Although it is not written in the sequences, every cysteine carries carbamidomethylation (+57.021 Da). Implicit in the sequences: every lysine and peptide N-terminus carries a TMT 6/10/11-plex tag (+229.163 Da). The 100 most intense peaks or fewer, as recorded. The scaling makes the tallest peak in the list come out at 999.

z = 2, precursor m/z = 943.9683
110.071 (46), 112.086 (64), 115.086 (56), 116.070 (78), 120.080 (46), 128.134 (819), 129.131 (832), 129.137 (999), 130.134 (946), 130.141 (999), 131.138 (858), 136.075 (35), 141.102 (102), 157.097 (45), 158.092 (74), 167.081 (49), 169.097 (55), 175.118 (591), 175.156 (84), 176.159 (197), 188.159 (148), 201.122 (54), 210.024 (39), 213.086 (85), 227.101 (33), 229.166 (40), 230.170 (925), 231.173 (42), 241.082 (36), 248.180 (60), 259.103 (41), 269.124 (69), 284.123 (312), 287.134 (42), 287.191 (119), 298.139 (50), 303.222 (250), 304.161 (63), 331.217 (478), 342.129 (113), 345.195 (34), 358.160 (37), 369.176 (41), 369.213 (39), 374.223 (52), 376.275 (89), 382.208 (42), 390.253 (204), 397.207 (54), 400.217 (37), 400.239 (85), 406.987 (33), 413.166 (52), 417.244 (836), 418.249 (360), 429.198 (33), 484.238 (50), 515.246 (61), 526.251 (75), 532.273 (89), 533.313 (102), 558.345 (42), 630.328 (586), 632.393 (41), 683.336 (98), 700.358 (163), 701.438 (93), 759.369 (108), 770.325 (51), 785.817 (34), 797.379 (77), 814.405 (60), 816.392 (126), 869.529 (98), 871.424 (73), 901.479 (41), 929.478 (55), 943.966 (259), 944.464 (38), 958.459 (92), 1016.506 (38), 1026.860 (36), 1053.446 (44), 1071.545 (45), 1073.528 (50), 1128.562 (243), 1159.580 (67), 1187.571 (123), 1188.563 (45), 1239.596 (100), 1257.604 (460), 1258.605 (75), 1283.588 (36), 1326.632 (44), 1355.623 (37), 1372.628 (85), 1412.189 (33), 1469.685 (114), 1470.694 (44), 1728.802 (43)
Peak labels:
| m/z | ion |
|---|---|
| 175.118 | y1 +R |
| 304.161 | y2 +E |
| 417.244 | y3 +L |
| 532.273 | y4 +D |
| 700.358 | y6 +PA |
| 814.405 | y7 +N |
| 871.424 | y8 +G |
| 958.459 | y9 +S |
| 1071.545 | y10 +L |
| 1128.562 | y11 +G |
| 1257.604 | y12 +E |
| 1372.628 | y13 +N(+0.98) |
| 1469.685 | y14 +P |
| 331.217 | b1 +T |
| 630.328 | b4 +SPN(+0.98) |
| 759.369 | b5 +E |
| 816.392 | b6 +G |
| 929.478 | b7 +L |
| 1016.506 | b8 +S |
| 1073.528 | b9 +G |
| 1187.571 | b10 +N |
| 158.092 | y1-NH3 |
| 287.134 | y2-NH3 |
| 400.217 | y3-NH3 |
| 515.246 | y4-NH3 |
| 683.336 | y6-NH3 |
| 797.379 | y7-NH3 |
| 1239.596 | y12-H2O |
| 400.239 | b2-H2O |
| 303.222 | a1 |
| 390.253 | a2 |
| 901.479 | a7 |
| 1159.580 | a10 |
| 943.966 | prec++ |
| 141.102 | int(PA-CO) |
| 169.097 | int(PA) |
| 201.122 | int(LS) |
| 213.086 | int(PN(+0.98)) |
| 259.103 | int(SGN) |
| 269.124 | int(GNP) |
| 284.123 | int(PAD) |
| 342.129 | int(PN(+0.98)E) |
| 358.160 | int(DLE) |
| 397.207 | int(PADL) |
| 429.198 | int(ADLE) |
| 526.251 | int(PADLE) |
| 112.086 | immonium R-NH3 |
| 230.170 | intact tag |
| 128.134 | reporter |
| 129.131 | reporter |
| 129.137 | reporter |
| 130.134 | reporter |
| 130.141 | reporter |
| 131.138 | reporter |
| 231.173 | intact tag iso1 |
| 418.249 | y3 iso1 |
| 944.464 | prec++ iso1 |
| 1258.605 | y12 iso1 |
| 1470.694 | y14 iso1 |
Proposed peptides:
1. TSPN(+0.98)EGLSGNPADLER [99%]
Modified residues: deamidation on N4
Precursor mass error: +0.0 ppm
Share of listed intensity explained: 85%
Bond coverage: 14 of 15
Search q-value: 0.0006
Protein match: Plasma membrane calcium-transporting ATPase 1 (ATP2B1, P20020)
Protein positions: 65-80
Neutral mass: 1885.922 Da
Order taken from the database: P11-A12

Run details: Species: Homo sapiens. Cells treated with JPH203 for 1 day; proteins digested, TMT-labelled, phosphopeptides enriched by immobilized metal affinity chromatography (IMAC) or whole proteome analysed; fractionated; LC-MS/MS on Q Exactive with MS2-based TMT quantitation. Proteins were subjected to digestion with trypsin. Acquisition instrument: Q Exactive.